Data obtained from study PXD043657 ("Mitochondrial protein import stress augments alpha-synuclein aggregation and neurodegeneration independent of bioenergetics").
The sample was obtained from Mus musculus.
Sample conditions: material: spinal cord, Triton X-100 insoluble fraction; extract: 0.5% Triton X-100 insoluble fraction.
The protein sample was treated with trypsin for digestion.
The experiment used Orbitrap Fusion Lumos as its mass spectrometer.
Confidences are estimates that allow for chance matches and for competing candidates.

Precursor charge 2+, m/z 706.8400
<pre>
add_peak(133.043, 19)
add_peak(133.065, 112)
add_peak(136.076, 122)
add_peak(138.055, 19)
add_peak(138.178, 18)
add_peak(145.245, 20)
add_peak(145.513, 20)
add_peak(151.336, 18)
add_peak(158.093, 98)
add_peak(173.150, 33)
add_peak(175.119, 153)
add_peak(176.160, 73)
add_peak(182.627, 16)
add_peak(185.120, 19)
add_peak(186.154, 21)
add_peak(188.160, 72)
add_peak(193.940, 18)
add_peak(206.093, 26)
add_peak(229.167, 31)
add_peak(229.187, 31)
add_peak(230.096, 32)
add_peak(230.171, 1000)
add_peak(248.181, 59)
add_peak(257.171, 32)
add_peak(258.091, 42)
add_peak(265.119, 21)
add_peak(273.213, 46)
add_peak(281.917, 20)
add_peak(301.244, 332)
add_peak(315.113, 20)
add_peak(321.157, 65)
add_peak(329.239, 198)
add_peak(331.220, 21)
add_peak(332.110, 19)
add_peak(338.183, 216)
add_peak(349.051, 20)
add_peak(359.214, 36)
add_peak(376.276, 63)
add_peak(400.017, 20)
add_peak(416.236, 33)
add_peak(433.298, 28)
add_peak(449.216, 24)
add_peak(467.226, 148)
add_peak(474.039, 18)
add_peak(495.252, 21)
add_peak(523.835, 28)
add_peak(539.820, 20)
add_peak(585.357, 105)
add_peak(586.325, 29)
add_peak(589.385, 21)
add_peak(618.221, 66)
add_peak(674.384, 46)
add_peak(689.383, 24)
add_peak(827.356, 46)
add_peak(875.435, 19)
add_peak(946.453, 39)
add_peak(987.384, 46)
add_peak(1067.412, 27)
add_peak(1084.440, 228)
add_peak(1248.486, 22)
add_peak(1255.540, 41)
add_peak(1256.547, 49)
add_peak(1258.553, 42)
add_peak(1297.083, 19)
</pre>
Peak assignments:
175.119 y1
338.183 y2
467.226 y3
827.356 y7
987.384 y8
1084.440 y9
329.239 b1
586.325 b3
946.453 b7
158.093 y1-NH3
321.157 y2-NH3
449.216 y3-H2O
1067.412 y9-NH3
301.244 a1
230.096 int(PC(+57.02)-CO)
258.091 int(PC(+57.02))
315.113 int(PC(+57.02)G)
332.110 int(SDE)
618.221 int(PC(+57.02)GTSD)
133.043 immonium C(cam)
136.076 immonium Y
230.171 intact tag
Candidate sequences:
1. (+229.16)-VPC(+57.02)GTSDEYR, probability 0.99
Calculated mass: 1411.6605 Da
Precursor mass error: +3.5 ppm
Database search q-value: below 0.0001
Order not shown by the fragments: G4-D7